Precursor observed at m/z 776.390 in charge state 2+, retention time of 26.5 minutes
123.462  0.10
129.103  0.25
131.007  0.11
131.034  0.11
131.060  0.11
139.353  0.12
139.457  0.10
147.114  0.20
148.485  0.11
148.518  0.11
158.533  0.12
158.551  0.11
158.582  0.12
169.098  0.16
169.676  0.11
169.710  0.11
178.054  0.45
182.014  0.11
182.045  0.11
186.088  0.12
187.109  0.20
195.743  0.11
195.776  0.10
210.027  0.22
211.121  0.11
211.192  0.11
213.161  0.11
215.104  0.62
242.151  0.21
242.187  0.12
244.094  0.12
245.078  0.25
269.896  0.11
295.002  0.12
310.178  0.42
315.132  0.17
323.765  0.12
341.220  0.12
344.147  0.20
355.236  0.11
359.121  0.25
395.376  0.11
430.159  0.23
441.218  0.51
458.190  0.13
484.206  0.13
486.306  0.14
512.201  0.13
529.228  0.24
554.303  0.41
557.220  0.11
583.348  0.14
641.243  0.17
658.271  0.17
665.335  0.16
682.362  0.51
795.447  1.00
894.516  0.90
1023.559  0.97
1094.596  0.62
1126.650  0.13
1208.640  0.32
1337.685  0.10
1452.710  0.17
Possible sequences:
* VDENAEVIQIMYK - 99%
Monoisotopic mass: 1550.7650 Da
Bond coverage: 12 of 12
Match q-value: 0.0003
Precursor neutral mass: 1550.765 Da
Cleavage: one end was not made by the enzyme
Order not fixed by the main ion series: none
Peak labels:
129.10 → y1-H2O
147.11 → y1
186.09 → internal-NA
187.11 → a2
213.16 → internal-VI
215.10 → b2
242.15 → internal-IQ
244.09 → internal-EN
245.08 → internal-DE
310.18 → y2
315.13 → internal-ENA
341.22 → internal-VIQ
344.15 → b3
355.24 → internal-IQI
359.12 → internal-DEN
430.16 → internal-DENA
441.22 → y3
458.19 → b4
512.20 → b5-NH3
529.23 → b5
554.30 → y4
641.24 → b6-NH3
658.27 → b6
665.34 → y5-NH3
682.36 → y5
795.45 → y6
894.52 → y7
1023.56 → y8
1094.60 → y9
1208.64 → y10
1337.69 → y11
1452.71 → y12

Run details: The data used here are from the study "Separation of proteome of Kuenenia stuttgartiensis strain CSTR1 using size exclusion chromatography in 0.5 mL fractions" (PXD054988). Origin (species): Candidatus Kuenenia stuttgartensis. Recorded for this sample: run type: fraction series; strain: CSTR1; material: cell extract; extract: size exclusion fraction F18 (0.5 mL); fraction: F18. Proteolytic enzyme: trypsin. Mass spectrometer: Orbitrap Fusion. Fragmentation method: HCD.